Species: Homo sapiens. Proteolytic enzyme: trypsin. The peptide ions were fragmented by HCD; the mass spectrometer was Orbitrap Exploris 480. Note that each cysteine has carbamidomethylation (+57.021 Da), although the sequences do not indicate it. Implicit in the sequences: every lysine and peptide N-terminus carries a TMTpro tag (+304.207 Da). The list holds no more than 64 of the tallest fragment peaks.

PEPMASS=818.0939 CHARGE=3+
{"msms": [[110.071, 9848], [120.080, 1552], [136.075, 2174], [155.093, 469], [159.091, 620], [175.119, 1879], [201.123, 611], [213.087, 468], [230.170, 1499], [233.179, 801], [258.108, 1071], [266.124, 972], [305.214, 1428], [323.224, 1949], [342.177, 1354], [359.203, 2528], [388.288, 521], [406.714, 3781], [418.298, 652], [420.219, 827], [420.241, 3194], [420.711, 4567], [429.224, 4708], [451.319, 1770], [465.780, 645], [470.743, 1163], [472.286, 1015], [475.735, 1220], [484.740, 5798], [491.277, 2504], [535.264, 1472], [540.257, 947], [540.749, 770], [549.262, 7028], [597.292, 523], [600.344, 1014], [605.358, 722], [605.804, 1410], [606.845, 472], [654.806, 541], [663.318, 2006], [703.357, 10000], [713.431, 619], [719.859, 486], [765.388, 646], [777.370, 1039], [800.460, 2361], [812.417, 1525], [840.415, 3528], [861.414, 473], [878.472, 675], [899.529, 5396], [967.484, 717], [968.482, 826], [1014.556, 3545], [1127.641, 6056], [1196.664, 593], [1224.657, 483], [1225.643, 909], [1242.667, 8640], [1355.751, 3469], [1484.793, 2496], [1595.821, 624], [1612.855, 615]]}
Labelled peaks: 175.119: y1 +R; 359.203: y3 +PS; 472.286: y4 +L; 600.344: y5 +Q; 713.431: y6 +L; 800.460: y7 +S; 899.529: y8 +V; 1014.556: y9 +D; 1127.641: y10 +L; 1242.667: y11 +N(+0.98); 1355.751: y12 +L; 1484.793: y13 +E; 1612.855: y14 +Q; 420.241: b1 +D; 491.277: b2 +A; 703.357: b4 +PD; 840.415: b5 +H; 420.711: b5(2+); 968.482: b6 +Q; 484.740: b6(2+); 549.262: b7(2+) +E; 605.804: b8(2+) +L; 663.318: b9(2+) +N(+0.98); 719.859: b10(2+) +L; 777.370: b11(2+) +D; 342.177: y3-NH3; 1224.657: y11-H2O; 1225.643: y11-NH3; 1595.821: y14-NH3; 475.735: b6-H2O(2+); 540.257: b7-H2O(2+); 540.749: b7-NH3(2+); 597.292: b8-NH3(2+); 654.806: b9-NH3(2+); 861.414: b13-H2O(2+); 812.417: precursor-NH3(3+); 201.123: int(SL); 213.087: int(PD); 258.108: int(QE); 266.124: int(HQ); 110.071: imm. H; 305.214: whole tag
Candidate: DAPDHQELN(+0.98)LDVSLQLPSR (confidence 0.99)
Modified residues: deamidation on N9
Monoisotopic mass: 2451.2566 Da
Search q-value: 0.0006
Protein match: Complement C3 (C3, P01024)
Organism: Homo sapiens
Residues the ladder does not order: P3-D4, P17-S18